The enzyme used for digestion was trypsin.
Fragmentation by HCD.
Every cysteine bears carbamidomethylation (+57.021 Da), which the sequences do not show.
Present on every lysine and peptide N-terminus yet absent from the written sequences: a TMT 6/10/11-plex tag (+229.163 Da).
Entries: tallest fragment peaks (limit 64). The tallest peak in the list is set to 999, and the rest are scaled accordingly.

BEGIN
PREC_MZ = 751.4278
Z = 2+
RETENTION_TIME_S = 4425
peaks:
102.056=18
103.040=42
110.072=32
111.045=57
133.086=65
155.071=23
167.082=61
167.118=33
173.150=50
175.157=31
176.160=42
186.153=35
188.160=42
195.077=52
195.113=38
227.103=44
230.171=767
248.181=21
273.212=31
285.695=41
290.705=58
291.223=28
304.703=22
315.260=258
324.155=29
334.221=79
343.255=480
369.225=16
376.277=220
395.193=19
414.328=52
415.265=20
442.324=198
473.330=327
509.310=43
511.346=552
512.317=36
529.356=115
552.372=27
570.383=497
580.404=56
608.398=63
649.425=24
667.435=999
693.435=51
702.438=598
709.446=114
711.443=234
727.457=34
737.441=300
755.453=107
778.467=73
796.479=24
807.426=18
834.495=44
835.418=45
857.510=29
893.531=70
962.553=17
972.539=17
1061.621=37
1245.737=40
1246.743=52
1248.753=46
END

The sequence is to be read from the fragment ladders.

Taking the precursor at m/z 751.4278 with its charge of 2+, we get a neutral mass of 1500.841 Da.

Starting from water plus a proton (19.018), the y series reads from the C-terminus:
y1 376.277: +357.259 = K(+229.16)
y2 473.330: +97.053 = P
y3 570.383: +97.053 = P
y4 667.435: +97.052 = P
y5 796.479: +129.044 = E
y6 893.531: +97.052 = P
What is left from the last y ion to MH+: 608.32 = an open gap

b series, N-terminal residue first, counted from a proton (1.007):
b1 343.255: +342.248 = L/I with the terminal +229.16
b2 442.324: +99.069 = V
b? 835.418: +393.094 = an open gap

Joining the ladders at b 442.324 and y 893.531: 167.00 = S(+79.97)

The matching sequence is LVS(+79.97)PEPPPK, which has a calculated mass of 1500.836 Da. Telling L from I takes more than these masses.

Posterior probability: 0.99
Fragment matches: 667.435 = y4, 230.171 = cleaved tag, 702.438 = parent-H3PO4++, 511.346 = b3-H3PO4, 570.383 = y3, 343.255 = b1, 473.330 = y2, 737.441 = b5-H3PO4, 315.260 = a1, 376.277 = y1, 442.324 = b2, 334.221 = y4++, 778.467 = y5-H2O, 893.531 = y6, 608.398 = b4-H3PO4, 414.328 = a2, 835.418 = b5, 227.103 = PE internal, 834.495 = b6-H3PO4, 195.113 = PP internal, 1061.621 = y8-H3PO4, 167.118 = PP-CO internal, 324.155 = PEP internal, 552.372 = y3-H2O, 796.479 = y5, 649.425 = y4-H2O, 807.426 = a5, 102.056 = imm E, 962.553 = y7-H3PO4